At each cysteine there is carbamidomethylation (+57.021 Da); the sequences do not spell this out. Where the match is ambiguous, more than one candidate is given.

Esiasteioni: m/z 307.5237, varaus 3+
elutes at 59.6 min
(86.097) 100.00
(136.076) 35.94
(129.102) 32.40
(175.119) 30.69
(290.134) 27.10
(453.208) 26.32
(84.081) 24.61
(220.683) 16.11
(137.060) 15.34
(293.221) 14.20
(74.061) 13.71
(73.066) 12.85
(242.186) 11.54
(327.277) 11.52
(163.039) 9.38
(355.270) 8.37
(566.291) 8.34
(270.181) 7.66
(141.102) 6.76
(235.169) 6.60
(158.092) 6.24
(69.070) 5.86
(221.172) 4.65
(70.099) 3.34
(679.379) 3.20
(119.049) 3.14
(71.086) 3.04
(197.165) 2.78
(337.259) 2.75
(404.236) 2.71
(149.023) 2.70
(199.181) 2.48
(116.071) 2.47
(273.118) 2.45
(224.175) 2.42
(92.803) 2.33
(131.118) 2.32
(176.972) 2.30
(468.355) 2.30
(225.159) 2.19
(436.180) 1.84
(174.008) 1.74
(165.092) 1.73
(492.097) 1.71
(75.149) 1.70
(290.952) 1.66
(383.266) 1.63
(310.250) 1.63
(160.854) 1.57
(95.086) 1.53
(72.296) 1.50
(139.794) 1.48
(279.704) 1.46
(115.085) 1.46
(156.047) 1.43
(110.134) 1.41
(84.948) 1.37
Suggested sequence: LKLIYDR
Confidence in the match: high, 98%
Modifications: none
Calculated mass: 919.5491 Da
Error: +0.2 ppm
Share of listed intensity explained: 56%
Cleavages seen: 5 of 6
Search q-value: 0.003
Source protein: Peroxisome proliferator-activated receptor gamma (PPARG, P37231)
Protein positions: 169-175
Taxon: Homo sapiens
Neutral mass: 919.549 Da
Residues whose order the peaks leave open: Y5-D6
Identified fragments: 86.097: imm(L/I); 136.076: imm(Y); 175.119: y1; 453.208: y3; 84.081: imm(K-NH3); 242.186: b2; 327.277: a3; 355.270: b3; 566.291: y4; 158.092: y1-NH3; 679.379: y5; 337.259: b3-H2O; 404.236: y6^2; 273.118: y2-NH3; 224.175: b2-H2O; 468.355: b4; 225.159: b2-NH3; 436.180: y3-NH3

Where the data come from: The material is from Homo sapiens. Recorded for this sample: strain: HEK293T. Enzyme: trypsin. The mass spectrometer was Q Exactive.